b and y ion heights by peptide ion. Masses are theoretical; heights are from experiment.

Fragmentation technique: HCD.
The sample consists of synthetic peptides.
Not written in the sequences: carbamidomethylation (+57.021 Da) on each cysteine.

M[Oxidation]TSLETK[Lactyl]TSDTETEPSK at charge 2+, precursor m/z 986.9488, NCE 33
147.113	21	y1
234.145	22	y2
249.090	89	b2
331.198	100	y3
336.122	25	b3
561.288	40	y5
791.378	21	y7
993.437	37	y9
1094.485	75	y10
1294.601	32	y11
1395.649	56	y12

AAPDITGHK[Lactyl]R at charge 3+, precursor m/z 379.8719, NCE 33
143.081	17	b2
175.119	20	y1
256.651	18	y3++
285.161	11	y4++
335.685	30	y5++
375.235	23	y2
392.227	8	y6++
449.741	18	y7++
498.267	5	y8++
512.294	15	y3
569.315	57	y4
670.363	100	y5
783.447	25	y6
898.474	31	y7

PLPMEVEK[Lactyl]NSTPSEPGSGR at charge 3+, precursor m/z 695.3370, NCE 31
175.119	34	y1
211.144	28	b2
232.140	4	y2
237.127	15	y5++
376.194	8	y4
393.691	34	y8++
439.237	7	b4
444.215	9	y9++
473.247	46	y5
498.757	2	b8++
568.280	17	b5
602.289	12	y6
667.348	22	b6
689.321	14	y7
786.374	100	y8
796.391	9	b7
806.382	3	b14++
883.419	1	b16++
887.422	16	y9
937.433	2	y17++
974.454	4	y10
996.507	7	b8
1088.497	4	y11
1110.550	2	b9
1288.613	1	y12
1298.630	1	b11
1417.655	1	y13

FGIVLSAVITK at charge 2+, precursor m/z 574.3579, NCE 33
147.113	34	y1
205.097	42	b2
248.160	29	y2
318.181	66	b3
361.245	33	y3
417.250	16	b4
460.313	17	y4
531.350	8	y5
618.382	78	y6
731.466	98	y7
830.535	100	y8
943.619	14	y9
1000.640	25	y10

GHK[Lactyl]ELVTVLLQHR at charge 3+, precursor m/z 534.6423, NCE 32
156.593	13	y2++
175.119	67	y1
195.088	53	b2
277.164	21	y4++
312.178	30	y2
333.706	17	y5++
368.703	11	b6++
395.204	19	b3
419.227	16	b7++
433.764	21	y7++
440.236	73	y3
468.761	4	b8++
524.246	31	b4
525.303	31	b9++
553.320	80	y4
637.330	44	b5
666.405	100	y5
704.420	5	y11++
736.399	28	b6
765.473	24	y6
837.446	18	b7
866.521	32	y7
936.515	12	b8
965.589	1	y8
1049.599	10	b9

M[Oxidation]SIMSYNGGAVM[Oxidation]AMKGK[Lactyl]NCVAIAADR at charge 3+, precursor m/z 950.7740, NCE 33
175.119	44	y1
235.075	10	b2
290.146	18	y2
348.159	11	b3
361.183	35	y3
432.220	100	y4
545.304	36	y5
566.231	3	b5
616.341	52	y6
715.410	19	y7
1246.621	15	y11
1505.756	9	y13
1723.829	4	y15

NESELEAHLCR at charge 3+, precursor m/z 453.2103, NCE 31
175.119	38	y1
224.620	2	y3++
244.093	43	b2
293.150	56	y4++
328.668	74	y5++
331.125	5	b3
335.150	41	y2
393.190	62	y6++
448.234	70	y3
449.732	100	y7++
460.167	1	b4
512.241	1	b9++
514.253	36	y8++
557.769	71	y9++
585.293	87	y4
622.290	15	y10++
656.330	74	y5
702.294	1	b6
785.372	50	y6
898.456	30	y7
1023.474	1	b9
1027.499	1	y8
1183.505	1	b10